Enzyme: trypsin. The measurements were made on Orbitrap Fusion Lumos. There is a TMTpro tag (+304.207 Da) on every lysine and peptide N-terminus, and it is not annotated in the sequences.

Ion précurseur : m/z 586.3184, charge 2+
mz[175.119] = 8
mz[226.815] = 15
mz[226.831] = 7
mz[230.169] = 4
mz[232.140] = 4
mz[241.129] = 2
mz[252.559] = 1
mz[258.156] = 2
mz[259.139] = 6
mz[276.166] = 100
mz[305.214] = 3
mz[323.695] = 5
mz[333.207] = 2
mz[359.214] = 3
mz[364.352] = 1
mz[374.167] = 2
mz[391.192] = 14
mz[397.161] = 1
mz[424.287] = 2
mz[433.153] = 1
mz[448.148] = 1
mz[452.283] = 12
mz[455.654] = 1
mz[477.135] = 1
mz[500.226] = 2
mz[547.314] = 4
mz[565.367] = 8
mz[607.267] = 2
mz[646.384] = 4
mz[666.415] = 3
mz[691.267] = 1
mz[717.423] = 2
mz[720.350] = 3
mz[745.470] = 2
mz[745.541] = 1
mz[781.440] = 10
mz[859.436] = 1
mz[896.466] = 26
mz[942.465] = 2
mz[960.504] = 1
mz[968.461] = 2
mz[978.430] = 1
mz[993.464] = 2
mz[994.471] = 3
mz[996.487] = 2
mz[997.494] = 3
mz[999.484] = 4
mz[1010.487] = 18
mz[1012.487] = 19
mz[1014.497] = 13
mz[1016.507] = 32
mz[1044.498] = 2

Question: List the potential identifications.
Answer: FLTDDTR [99%]

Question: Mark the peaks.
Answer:
m/z 175.119: y1
m/z 258.156: y2-H2O
m/z 259.139: y2-NH3
m/z 276.166: y2
m/z 305.214: cleaved tag
m/z 374.167: y3-NH3
m/z 391.192: y3
m/z 424.287: a1
m/z 433.153: int TDDT
m/z 452.283: b1
m/z 565.367: b2
m/z 607.267: y5
m/z 666.415: b3
m/z 720.350: y6
m/z 781.440: b4
m/z 896.466: b5

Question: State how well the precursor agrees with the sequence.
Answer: Error in ppm: +1.5 (calculated m/z 586.3175).

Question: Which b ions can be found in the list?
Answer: b1, b2, b3, b4 and b5.

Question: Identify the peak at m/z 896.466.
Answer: The peak at m/z 896.466 belongs to b5, i.e. the first 5 residues (FLTDD), charge 1+.

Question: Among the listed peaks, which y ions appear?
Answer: y1, y2, y3, y5 and y6.